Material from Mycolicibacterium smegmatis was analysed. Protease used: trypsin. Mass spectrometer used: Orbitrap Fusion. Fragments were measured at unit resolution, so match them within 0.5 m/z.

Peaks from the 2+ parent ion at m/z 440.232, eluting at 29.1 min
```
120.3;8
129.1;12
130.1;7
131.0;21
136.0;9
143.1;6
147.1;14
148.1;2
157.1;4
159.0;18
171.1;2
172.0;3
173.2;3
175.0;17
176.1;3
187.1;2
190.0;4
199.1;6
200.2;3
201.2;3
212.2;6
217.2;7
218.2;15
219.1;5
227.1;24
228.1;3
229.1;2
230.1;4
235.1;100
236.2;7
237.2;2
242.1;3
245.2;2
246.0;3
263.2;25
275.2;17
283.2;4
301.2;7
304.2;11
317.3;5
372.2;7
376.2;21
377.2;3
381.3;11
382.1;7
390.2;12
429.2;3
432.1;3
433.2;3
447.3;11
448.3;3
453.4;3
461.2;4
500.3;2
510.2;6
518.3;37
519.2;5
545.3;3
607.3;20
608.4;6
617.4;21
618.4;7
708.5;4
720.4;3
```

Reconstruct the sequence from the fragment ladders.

Precursor neutral mass is 878.449 Da (m/z 440.232, charge state 2+).

Series: y; read from: C-terminus; start: water plus a proton (19.018):
y1 147.1: +128.1 = K/Q
y2 218.2: +71.1 = A
y3 275.2: +57.0 = G
y4 376.2: +101.0 = T
y5 447.3: +71.1 = A
y6 518.3: +71.0 = A
y7 617.4: +99.1 = V
Last y ion to MH+: 262.1 = a mass that would fit D + F, or D + M(+15.99), or M + M, or V + Y

Result: {262.1}VAATGA(K/Q), incomplete where a mass is shown.

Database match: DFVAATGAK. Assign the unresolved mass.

The gap of 262.1 is DF, calculated 262.095.
Its calculated mass is 878.450 Da, and the precursor gives 878.449.

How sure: 0.99
Assignments: 129.1: y1-H2O, 147.1: y1, 201.2: y2-NH3, 218.2: y2, 235.1: a2, 263.2: b2, 275.2: y3, 376.2: y4, 377.2: y4 M+1, 447.3: y5, 448.3: y5 M+1, 500.3: y6-H2O, 518.3: y6, 519.2: y6 M+1, 617.4: y7, 618.4: y7 M+1